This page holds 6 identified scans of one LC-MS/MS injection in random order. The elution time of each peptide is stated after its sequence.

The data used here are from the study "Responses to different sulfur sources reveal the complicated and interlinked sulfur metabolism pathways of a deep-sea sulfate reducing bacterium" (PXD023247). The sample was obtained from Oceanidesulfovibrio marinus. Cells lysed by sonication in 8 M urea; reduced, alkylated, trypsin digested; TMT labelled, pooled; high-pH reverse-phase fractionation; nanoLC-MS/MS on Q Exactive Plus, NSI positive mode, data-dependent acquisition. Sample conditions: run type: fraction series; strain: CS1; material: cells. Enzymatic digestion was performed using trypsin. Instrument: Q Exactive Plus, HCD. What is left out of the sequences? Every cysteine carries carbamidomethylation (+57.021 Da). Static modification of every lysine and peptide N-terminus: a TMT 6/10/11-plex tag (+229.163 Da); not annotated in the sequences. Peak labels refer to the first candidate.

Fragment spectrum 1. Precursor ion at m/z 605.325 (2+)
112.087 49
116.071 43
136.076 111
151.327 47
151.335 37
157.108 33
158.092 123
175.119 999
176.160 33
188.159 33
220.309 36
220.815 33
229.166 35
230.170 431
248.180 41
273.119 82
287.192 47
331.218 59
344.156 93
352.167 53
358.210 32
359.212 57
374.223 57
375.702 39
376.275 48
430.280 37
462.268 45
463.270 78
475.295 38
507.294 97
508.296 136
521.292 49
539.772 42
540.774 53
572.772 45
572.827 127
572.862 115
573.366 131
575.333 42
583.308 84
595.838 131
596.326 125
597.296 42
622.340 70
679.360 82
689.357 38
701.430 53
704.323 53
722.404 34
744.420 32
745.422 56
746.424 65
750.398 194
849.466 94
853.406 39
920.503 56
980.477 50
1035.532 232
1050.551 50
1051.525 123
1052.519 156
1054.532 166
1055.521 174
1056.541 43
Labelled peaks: 175.119 = y1+ +R | 689.357 = y7+ | 287.192 = b1+ +G | 374.223 = b2+ +S | 521.292 = b3+ +F | 622.340 = b4+ +T | 679.360 = b5+ +G | 750.398 = b6+ +A | 849.466 = b7+ +V | 920.503 = b8+ +A | 1035.532 = b9+ +D | 157.108 = y1-H2O+ | 158.092 = y1-NH3+ | 273.119 = y2-NH3+ | 344.156 = y3-NH3+ | 722.404 = a6+ | 112.087 = Imm-R-NH3 | 230.170 = cleaved tag
Proposed peptide: GSFTGAVADR (prob. 99%)
RT: 20.0 min

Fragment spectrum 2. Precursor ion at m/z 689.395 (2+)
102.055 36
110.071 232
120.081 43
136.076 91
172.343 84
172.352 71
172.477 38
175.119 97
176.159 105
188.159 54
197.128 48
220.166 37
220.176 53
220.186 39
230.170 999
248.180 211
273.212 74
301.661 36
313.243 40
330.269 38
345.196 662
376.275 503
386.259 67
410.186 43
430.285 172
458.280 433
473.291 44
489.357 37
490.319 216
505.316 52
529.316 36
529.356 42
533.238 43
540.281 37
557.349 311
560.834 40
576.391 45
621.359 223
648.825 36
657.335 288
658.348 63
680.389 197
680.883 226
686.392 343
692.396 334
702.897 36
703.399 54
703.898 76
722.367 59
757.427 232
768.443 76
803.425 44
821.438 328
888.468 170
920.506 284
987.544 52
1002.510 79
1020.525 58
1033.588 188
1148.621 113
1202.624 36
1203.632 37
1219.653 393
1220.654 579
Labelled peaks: 376.275 = y1+ +K | 490.319 = y2+ +N | 621.359 = y3+ +M | 692.396 = y4+ +A | 821.438 = y5+ +E | 920.506 = y6+ +V | 1033.588 = y7+ +I | 345.196 = b1+ +D | 458.280 = b2+ +I | 557.349 = b3+ +V | 686.392 = b4+ +E | 757.427 = b5+ +A | 888.468 = b6+ +M | 1002.510 = b7+ +N | 473.291 = y2-NH3+ | 803.425 = y5-H2O+ | 430.285 = a2+ | 529.356 = a3+ | 680.389 = precursor-H2O++ | 680.883 = precursor-NH3++ | 102.055 = Imm-E | 230.170 = cleaved tag
Proposed peptide: DIVEAMNK (prob. 99%)
RT: 32.9 min

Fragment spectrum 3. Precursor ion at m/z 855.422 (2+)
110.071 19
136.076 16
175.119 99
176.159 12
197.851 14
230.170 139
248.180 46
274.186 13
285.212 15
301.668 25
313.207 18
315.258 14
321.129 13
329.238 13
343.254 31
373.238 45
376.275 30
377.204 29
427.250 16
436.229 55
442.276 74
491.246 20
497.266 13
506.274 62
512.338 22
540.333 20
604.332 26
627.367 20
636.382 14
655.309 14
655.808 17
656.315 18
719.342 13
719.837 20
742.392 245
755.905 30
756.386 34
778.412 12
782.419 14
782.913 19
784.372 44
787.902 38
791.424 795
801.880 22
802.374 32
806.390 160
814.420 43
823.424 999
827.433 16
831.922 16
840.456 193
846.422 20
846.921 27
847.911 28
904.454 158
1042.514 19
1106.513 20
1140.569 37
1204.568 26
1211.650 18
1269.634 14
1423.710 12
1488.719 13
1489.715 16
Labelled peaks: 175.119 = y1+ +R | 506.274 = y4+ +M(ox)LA | 904.454 = y8+ | 1106.513 = y10+ +SD | 377.204 = b1+ +M(ox) | 491.246 = b2+ +N | 604.332 = b3+ +I | 806.390 = b5+ +SD | 1204.568 = b9+ | 442.276 = y4-CH4SO+ | 840.456 = y8-CH4SO+ | 1042.514 = y10-CH4SO+ | 1269.634 = y12-CH4SO+ | 427.250 = b2-CH4SO+ | 540.333 = b3-CH4SO+ | 627.367 = b4-CH4SO+ | 742.392 = b5-CH4SO+ | 1140.569 = b9-CH4SO+ | 823.424 = precursor-CH4SO++ | 846.422 = precursor-H2O++ | 230.170 = cleaved tag | 846.921 = precursor-H2O++ iso1
Proposed peptide: M(ox)NISDPVSDM(ox)LAR (prob. 99%)
RT: 31.7 min

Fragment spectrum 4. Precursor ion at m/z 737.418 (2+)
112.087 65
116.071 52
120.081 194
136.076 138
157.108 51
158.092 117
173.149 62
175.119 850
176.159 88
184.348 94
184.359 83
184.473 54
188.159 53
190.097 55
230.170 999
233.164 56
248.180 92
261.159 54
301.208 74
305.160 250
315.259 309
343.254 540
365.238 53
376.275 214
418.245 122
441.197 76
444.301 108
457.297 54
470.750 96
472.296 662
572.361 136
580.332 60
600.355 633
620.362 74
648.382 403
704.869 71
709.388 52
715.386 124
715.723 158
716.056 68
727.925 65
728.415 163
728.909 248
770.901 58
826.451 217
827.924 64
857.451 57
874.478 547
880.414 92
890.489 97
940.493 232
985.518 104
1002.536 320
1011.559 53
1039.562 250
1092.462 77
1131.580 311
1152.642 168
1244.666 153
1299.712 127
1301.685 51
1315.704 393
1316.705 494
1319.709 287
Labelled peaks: 175.119 = y1+ +R | 648.382 = y6+ | 874.478 = y8+ +PE | 1002.536 = y9+ +Q | 1131.580 = y10+ +E | 343.254 = b1+ +L | 472.296 = b2+ +E | 600.355 = b3+ +Q | 826.451 = b5+ +PE | 940.493 = b7+ +GG | 1039.562 = b8+ +V | 1152.642 = b9+ +L | 1299.712 = b10+ +F | 157.108 = y1-H2O+ | 158.092 = y1-NH3+ | 305.160 = y2-NH3+ | 418.245 = y3-NH3+ | 857.451 = y8-NH3+ | 985.518 = y9-NH3+ | 315.259 = a1+ | 444.301 = a2+ | 572.361 = a3+ | 728.415 = precursor-H2O++ | 728.909 = precursor-NH3++ | 233.164 = int(LF-CO) | 261.159 = int(LF) | 112.087 = Imm-R-NH3 | 120.081 = Imm-F | 230.170 = cleaved tag
Proposed peptide: LEQPEGGVLFR (prob. 99%)
RT: 38.5 min

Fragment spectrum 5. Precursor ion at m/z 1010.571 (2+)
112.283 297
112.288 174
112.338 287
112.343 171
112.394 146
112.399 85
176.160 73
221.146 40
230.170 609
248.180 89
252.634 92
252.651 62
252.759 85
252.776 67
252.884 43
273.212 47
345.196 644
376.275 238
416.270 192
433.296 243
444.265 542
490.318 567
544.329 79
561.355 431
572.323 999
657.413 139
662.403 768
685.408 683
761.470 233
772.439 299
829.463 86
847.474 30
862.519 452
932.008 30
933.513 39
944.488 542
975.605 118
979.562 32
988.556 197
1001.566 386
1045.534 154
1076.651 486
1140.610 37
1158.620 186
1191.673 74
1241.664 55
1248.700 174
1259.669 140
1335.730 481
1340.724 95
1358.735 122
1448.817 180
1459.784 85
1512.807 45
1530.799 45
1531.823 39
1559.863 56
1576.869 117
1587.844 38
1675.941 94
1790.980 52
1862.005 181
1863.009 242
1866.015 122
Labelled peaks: 376.275 = y1+ +K | 433.296 = y2+ +G | 490.318 = y3+ +G | 561.355 = y4+ +A | 662.403 = y5+ +T | 761.470 = y6+ +V | 862.519 = y7+ +T | 975.605 = y8+ +I | 1076.651 = y9+ +T | 1191.673 = y10+ +D | 1248.700 = y11+ +G | 1335.730 = y12+ +S | 1448.817 = y13+ +I | 1576.869 = y14+ +Q | 1675.941 = y15+ +V | 345.196 = b1+ +D | 444.265 = b2+ +V | 572.323 = b3+ +Q | 685.408 = b4+ +I | 772.439 = b5+ +S | 829.463 = b6+ +G | 944.488 = b7+ +D | 1045.534 = b8+ +T | 1158.620 = b9+ +I | 1259.669 = b10+ +T | 1358.735 = b11+ +V | 1459.784 = b12+ +T | 1587.844 = b14+ +AG | 1140.610 = b9-H2O+ | 1241.664 = b10-H2O+ | 1340.724 = b11-H2O+ | 1512.807 = b13-H2O+ | 416.270 = a2+ | 544.329 = a3+ | 657.413 = a4+ | 1001.566 = precursor-H2O++ | 230.170 = cleaved tag
Proposed peptide: DVQISGDTITVTAGGK (prob. 99%)
RT: 37.4 min

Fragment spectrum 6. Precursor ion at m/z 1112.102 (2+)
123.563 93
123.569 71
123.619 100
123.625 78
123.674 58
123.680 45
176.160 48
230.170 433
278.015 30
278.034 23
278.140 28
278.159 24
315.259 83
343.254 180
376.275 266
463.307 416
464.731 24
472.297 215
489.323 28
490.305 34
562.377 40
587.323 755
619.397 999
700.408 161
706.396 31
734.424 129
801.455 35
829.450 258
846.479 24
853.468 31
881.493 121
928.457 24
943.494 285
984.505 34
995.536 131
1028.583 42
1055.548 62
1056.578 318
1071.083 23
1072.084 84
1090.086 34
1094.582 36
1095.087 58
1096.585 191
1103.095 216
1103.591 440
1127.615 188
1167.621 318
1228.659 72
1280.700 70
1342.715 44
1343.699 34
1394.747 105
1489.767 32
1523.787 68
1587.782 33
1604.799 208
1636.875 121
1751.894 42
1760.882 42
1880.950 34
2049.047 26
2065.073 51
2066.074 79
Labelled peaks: 376.275 = y1+ +K | 463.307 = y2+ +S | 562.377 = y3+ +V | 619.397 = y4+ +G | 734.424 = y5+ +D | 881.493 = y6+ +F | 995.536 = y7+ +N | 1096.585 = y8+ +T | 1167.621 = y9+ +A | 1280.700 = y10+ +I | 1394.747 = y11+ +N | 1523.787 = y12+ +E | 1636.875 = y13+ +L | 1751.894 = y14+ +D | 1880.950 = y15+ +E | 343.254 = b1+ +L | 472.297 = b2+ +E | 587.323 = b3+ +D | 700.408 = b4+ +L | 829.450 = b5+ +E | 943.494 = b6+ +N | 1056.578 = b7+ +I | 1127.615 = b8+ +A | 1228.659 = b9+ +T | 1342.715 = b10+ +N | 1489.767 = b11+ +F | 1604.799 = b12+ +D | 1760.882 = b14+ +GV | 1587.782 = b12-NH3+ | 315.259 = a1+ | 801.455 = a5+ | 1028.583 = a7+ | 1103.095 = precursor-H2O++ | 1103.591 = precursor-NH3++ | 230.170 = cleaved tag
Proposed peptide: LEDLENIATNFDGVSK (prob. 99%)
RT: 53.2 min